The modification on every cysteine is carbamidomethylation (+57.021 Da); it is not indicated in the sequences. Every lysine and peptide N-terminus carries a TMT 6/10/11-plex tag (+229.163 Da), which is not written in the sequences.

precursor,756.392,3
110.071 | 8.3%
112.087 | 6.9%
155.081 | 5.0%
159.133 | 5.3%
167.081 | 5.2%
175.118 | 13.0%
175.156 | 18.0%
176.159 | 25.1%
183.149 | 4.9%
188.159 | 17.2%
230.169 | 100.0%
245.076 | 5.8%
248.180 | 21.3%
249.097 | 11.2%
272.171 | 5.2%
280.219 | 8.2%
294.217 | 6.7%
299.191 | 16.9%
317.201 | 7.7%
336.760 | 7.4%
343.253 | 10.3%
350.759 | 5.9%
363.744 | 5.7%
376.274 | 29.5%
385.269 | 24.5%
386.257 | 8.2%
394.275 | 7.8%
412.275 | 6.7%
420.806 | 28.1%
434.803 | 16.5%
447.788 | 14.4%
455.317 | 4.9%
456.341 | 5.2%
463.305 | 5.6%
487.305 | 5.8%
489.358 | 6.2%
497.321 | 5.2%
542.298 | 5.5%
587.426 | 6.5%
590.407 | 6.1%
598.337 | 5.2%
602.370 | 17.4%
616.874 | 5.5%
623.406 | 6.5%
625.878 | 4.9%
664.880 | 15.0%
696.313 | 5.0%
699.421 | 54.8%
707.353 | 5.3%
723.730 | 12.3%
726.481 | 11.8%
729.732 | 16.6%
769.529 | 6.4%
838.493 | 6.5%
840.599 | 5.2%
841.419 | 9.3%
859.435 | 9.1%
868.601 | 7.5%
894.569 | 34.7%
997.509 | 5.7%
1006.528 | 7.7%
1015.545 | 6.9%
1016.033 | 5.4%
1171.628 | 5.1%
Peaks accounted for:
230.169 cleaved tag
699.421 y4
376.274 y1
602.370 y3
664.880 y9²⁺
723.730 parent-H3PO4³⁺
841.419 b6-H3PO4
112.087 imm(R-NH3)
412.275 b2-H3PO4
838.493 y5-NH3
487.305 y2-H2O
598.337 b4-H3PO4
696.313 b4
Interpretation: S[Phospho]LGEQDQMTLRPPEK, very likely, 90%
Mods: phosphorylation on S1
Elemental formula: C88[13C]8H162N23[15N]2O33PS
Theoretical neutral mass: 2266.1434 Da
Bonds covered: 5 of 14
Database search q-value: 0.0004
Organism: Homo sapiens
Observed mass: 2266.154 Da

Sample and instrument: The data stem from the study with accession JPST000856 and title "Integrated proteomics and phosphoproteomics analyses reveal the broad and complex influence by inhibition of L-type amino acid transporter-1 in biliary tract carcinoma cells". Organism of origin: Homo sapiens. Sample conditions: strain: KKU-213; material: biliary tract cancer cells; extract: IMAC phosphopeptide enrichment. Protease used: trypsin. Instrument for these spectra: Q Exactive.